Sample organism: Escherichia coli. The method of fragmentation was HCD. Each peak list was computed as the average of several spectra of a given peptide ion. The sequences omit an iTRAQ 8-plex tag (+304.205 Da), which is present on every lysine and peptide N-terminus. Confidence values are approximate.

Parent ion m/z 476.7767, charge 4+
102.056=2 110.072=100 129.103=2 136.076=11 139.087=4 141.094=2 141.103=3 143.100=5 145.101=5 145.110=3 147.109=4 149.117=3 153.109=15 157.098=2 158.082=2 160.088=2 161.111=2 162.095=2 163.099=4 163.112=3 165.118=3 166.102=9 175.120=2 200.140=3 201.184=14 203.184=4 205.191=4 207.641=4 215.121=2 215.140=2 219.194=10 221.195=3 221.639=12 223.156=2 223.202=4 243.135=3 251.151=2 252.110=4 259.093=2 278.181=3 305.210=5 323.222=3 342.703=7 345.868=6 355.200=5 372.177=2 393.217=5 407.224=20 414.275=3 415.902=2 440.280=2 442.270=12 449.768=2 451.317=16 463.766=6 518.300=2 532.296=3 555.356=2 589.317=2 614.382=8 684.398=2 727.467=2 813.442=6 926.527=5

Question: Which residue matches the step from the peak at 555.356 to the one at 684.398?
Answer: The gap is 129.042, which matches glutamate (E), residue mass 129.043.

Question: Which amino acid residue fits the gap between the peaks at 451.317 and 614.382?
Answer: The peaks are 163.065 apart, matching tyrosine (Y) with residue mass 163.063.

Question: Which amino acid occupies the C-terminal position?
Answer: Lysine, K.

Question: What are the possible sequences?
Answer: HLEELHNLYK (confidence 99%)

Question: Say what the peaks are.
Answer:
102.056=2 [imm. E] 110.072=100 [imm. H] 129.103=2 [unassigned] 136.076=11 [imm. Y] 139.087=4 [unassigned] 141.094=2 [unassigned] 141.103=3 [unassigned] 143.100=5 [unassigned] 145.101=5 [unassigned] 145.110=3 [unassigned] 147.109=4 [unassigned] 149.117=3 [unassigned] 153.109=15 [unassigned] 157.098=2 [unassigned] 158.082=2 [unassigned] 160.088=2 [unassigned] 161.111=2 [unassigned] 162.095=2 [unassigned] 163.099=4 [unassigned] 163.112=3 [unassigned] 165.118=3 [unassigned] 166.102=9 [unassigned] 175.120=2 [unassigned] 200.140=3 [unassigned] 201.184=14 [unassigned] 203.184=4 [unassigned] 205.191=4 [unassigned] 207.641=4 [unassigned] 215.121=2 [unassigned] 215.140=2 [internal-LE-28] 219.194=10 [unassigned] 221.195=3 [unassigned] 221.639=12 [b1^2] 223.156=2 [internal-LH-28] 223.202=4 [unassigned] 243.135=3 [internal-LE] 251.151=2 [internal-LH] 252.110=4 [internal-HN] 259.093=2 [internal-EE] 278.181=3 [b2^2] 305.210=5 [tag ion] 323.222=3 [unassigned] 342.703=7 [b3^2] 345.868=6 [unassigned] 355.200=5 [b6^3] 372.177=2 [internal-LEE] 393.217=5 [b7^3] 407.224=20 [b4^2] 414.275=3 [a1] 415.902=2 [unassigned] 440.280=2 [unassigned] 442.270=12 [b1] 449.768=2 [unassigned] 451.317=16 [y1] 463.766=6 [b5^2] 518.300=2 [unassigned] 532.296=3 [b6^2] 555.356=2 [b2] 589.317=2 [b7^2] 614.382=8 [y2] 684.398=2 [b3] 727.467=2 [y3] 813.442=6 [b4] 926.527=5 [b5]

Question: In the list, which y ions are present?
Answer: y1, y2 and y3.

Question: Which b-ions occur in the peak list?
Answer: b1, b2, b3, b4, b5, b6 and b7.

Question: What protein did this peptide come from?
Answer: Ribonuclease R (rnr, P21499), residues 406 to 415.